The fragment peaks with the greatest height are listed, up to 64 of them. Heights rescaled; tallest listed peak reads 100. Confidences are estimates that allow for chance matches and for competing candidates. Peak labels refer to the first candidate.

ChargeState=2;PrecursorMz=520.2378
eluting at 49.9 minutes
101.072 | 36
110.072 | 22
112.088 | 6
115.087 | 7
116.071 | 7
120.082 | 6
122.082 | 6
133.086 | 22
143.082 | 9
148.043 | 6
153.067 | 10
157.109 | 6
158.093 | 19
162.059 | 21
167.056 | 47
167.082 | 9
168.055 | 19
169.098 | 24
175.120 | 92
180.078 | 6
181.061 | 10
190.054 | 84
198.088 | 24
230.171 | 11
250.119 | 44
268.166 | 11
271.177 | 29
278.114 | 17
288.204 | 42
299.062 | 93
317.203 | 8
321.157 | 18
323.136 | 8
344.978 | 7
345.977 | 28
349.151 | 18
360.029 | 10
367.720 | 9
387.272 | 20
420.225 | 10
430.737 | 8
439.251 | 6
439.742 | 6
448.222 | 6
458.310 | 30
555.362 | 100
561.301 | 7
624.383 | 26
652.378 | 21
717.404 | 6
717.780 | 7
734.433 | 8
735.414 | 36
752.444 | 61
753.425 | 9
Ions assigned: 555.362 y5, 175.120 y1, 190.054 b1, 752.444 y7-H3PO4, 288.204 y2, 101.072 immonium Q, 458.310 y4, 271.177 y2-NH3, 624.383 y6-H3PO4, 169.098 int(PA), 162.059 a1, 387.272 y3, 158.093 y1-NH3, 268.166 int(PAV), 112.088 immonium R-NH3, 157.109 y1-H2O
Likeliest peptide: [Acetyl]-M[Oxidation]QS[Phospho]PAVLR, 99%
Monoisotopic mass: 1038.4569 Da
Mass error: +4.0 ppm
Bond coverage: 6 of 7
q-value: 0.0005
From protein: HCLS1-binding protein 3 (Hs1bp3, Q3TC93)
Protein positions: 1-8
Organism: Mus musculus
Neutral mass: 1038.461 Da
Order not shown by the fragments: Q2-S3

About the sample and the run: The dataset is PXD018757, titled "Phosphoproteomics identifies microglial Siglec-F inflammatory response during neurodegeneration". The sample material stems from Mus musculus. Sample conditions: method: TMT labelled, phosphopeptide enrichment, LC-MS/MS. Proteins were subjected to digestion with trypsin. Precursors were fragmented using HCD.